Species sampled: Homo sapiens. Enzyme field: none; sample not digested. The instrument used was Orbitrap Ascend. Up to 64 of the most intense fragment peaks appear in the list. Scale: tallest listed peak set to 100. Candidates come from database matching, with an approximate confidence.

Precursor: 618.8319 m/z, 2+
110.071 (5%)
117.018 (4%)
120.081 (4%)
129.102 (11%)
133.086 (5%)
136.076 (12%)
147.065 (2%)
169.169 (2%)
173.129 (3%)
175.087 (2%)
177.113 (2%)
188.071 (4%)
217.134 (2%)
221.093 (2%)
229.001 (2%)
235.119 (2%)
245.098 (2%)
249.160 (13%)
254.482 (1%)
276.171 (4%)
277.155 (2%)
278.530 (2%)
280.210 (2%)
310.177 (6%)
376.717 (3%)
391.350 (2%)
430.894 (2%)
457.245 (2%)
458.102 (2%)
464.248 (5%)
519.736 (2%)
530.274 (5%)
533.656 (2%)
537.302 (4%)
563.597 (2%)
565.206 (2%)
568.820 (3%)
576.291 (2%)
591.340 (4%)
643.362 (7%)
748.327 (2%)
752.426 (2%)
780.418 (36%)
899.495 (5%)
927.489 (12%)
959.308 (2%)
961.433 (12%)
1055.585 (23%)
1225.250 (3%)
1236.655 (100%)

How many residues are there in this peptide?
Number of residues: 9.

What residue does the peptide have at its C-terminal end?
Residue: tyrosine (Y).

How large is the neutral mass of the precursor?
A neutral mass of 1235.649 Da follows from (m/z − 1.00728) × 2.

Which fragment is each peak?
| m/z | ion |
|---|---|
| 310.177 | y2 |
| 457.245 | y3 |
| 530.274 | b4 |
| 643.362 | b5 |
| 780.418 | b6 |
| 927.489 | b7 |
| 464.248 | b7 2+ |
| 1055.585 | b8 |
| 576.291 | y4-H2O |
| 752.426 | a6 |
| 899.495 | a7 |
| 1236.655 | p |
| 110.071 | imm(H) |
| 120.081 | imm(F) |
| 136.076 | imm(Y) |

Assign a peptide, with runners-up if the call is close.
RLMELHFKY
Match confidence: 99%
Not ruled out: -

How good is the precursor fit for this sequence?
+0.6 ppm, based on a calculated m/z of 618.8315.

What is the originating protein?
Beta-catenin-like protein 1 (CTNNBL1, Q8WYA6), residues 440 to 448.